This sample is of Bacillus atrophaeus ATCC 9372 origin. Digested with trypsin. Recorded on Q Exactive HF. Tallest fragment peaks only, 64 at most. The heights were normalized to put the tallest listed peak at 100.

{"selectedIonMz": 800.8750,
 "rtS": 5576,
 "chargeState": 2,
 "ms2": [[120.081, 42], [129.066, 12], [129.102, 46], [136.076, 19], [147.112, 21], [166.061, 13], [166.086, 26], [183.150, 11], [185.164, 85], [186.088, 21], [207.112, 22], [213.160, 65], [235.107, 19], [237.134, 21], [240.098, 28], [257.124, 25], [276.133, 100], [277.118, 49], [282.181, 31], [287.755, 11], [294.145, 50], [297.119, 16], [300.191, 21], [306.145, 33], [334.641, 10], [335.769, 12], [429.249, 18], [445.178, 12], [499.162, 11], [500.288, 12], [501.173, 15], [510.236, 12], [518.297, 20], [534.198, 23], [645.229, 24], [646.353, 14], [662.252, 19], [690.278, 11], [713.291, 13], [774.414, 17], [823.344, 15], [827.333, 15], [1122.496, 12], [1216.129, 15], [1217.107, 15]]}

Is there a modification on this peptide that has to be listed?
Yes, report oxidation on M9.

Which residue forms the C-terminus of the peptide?
Phenylalanine [F].

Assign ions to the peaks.
166.09: y1 +F
294.15: y2 +Q
713.29: y6
827.33: y7 +N
213.16: b2 +LV
300.19: b3 +S
518.30: b5 +FA
646.35: b6 +Q
774.41: b7 +Q
276.13: y2-H2O
277.12: y2-NH3
282.18: b3-H2O
429.25: b4-H2O
500.29: b5-H2O
185.16: a2
186.09: int. GQ
207.11: int. SF-CO
235.11: int. SF
257.12: int. QQ
306.15: int. SFA
120.08: imm F

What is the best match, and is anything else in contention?
1. LVSFAQQNM(+15.99)SGQQF (99%)

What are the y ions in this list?
y1, y2, y6 and y7.

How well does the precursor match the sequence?
Error in ppm: +0.2 (calculated m/z 800.8748).